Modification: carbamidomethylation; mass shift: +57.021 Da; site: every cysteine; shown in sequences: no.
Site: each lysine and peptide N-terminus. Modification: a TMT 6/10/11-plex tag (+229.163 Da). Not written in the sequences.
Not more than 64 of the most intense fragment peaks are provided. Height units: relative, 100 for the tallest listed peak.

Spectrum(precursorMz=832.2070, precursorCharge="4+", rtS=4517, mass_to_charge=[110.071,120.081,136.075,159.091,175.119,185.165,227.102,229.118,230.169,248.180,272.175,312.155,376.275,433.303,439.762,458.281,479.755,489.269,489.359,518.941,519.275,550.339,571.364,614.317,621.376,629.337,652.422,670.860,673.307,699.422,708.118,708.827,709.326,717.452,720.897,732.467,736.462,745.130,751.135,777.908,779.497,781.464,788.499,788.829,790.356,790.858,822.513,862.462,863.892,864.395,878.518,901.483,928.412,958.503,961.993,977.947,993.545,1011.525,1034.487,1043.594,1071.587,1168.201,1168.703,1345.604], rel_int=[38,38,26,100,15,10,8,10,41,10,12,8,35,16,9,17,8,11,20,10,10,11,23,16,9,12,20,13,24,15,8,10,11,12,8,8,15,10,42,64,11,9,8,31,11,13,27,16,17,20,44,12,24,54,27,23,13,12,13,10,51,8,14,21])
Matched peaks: 777.91 b11++; 878.52 y5; 230.17 cleaved tag; 110.07 Imm-H; 120.08 Imm-F; 376.28 y1; 961.99 b15++; 136.08 Imm-Y; 652.42 y3; 489.36 y2; 614.32 b8++; 862.46 b5; 993.55 y6; 670.86 b9++; 1011.53 b16++; 519.28 b11+++ M+1; 518.94 b11+++; 439.76 y5++; 781.46 y4; 312.16 internal-VDP
First choice: RDFVDHIDLVDPVDGVVLVDPEYLK
Match confidence: 99%
Alternative assignments: none
Modifications: only the fixed ones
Error: -0.7 ppm
Explained intensity: 37%
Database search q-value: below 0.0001
Order not fixed by the main ion series: R1-D5, H6-D8, V10-D11, P12-G15, V17-V19

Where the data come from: The sample under study is from Mus musculus. Proteins were proteolysed with trypsin. The peptide ions were fragmented by HCD; the mass spectrometer was Orbitrap Exploris 240.